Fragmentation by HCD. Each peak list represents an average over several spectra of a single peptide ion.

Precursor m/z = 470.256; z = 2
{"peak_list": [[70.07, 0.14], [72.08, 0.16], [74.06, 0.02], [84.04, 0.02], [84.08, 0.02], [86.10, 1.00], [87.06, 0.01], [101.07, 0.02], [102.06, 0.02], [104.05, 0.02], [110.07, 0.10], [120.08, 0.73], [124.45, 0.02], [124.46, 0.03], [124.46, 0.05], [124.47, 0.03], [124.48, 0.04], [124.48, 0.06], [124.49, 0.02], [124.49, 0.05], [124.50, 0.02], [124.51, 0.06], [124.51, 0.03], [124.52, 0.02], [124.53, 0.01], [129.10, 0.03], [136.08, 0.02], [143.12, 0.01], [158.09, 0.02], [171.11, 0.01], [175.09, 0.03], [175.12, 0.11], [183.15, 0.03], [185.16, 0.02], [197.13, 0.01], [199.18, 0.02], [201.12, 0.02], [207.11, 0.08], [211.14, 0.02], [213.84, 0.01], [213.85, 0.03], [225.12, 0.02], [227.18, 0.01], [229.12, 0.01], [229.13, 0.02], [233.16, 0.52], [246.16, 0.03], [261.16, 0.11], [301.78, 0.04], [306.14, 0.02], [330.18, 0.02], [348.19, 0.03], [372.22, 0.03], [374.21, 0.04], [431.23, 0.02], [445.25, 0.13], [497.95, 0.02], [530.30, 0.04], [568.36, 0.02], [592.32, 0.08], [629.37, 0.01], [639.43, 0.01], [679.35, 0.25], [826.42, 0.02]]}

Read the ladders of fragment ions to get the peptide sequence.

At charge 2+, a precursor m/z of 470.256 gives a neutral mass of 938.497 Da.

Reading the y ions from the C-terminus, with water plus a proton (19.018) as the start:
y1 175.12: +156.10 = R
y2 246.16: +71.04 = A
y3 374.21: +128.05 = Q
y4 445.25: +71.04 = A
y5 592.32: +147.07 = F
y6 679.35: +87.03 = S
y7 826.42: +147.07 = F
Last y -> MH+ (whole peptide): 113.08 = L/I

b series, N-terminal end first, starting from the mass of a proton (1.007):
b2 261.16: +260.15 = a gap (could be F + L/I, in either order)
b3 348.19: +87.03 = S

Peptide match LFSFAQAR; calc. mass 938.497 Da. The masses do not tell L from I, so that choice is not read from the ladders.

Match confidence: confident, 99%
Assignments: {"86.10": "immonium L/I", "120.08": "immonium F", "233.16": "a2", "679.35": "y6", "445.25": "y4", "261.16": "b2", "175.12": "y1", "592.32": "y5", "374.21": "y3", "348.19": "b3", "246.16": "y2", "158.09": "y1-NH3", "101.07": "immonium Q", "84.04": "immonium Q-NH3", "306.14": "internal-SFA", "826.42": "y7", "229.13": "y2-NH3", "330.18": "b3-H2O"}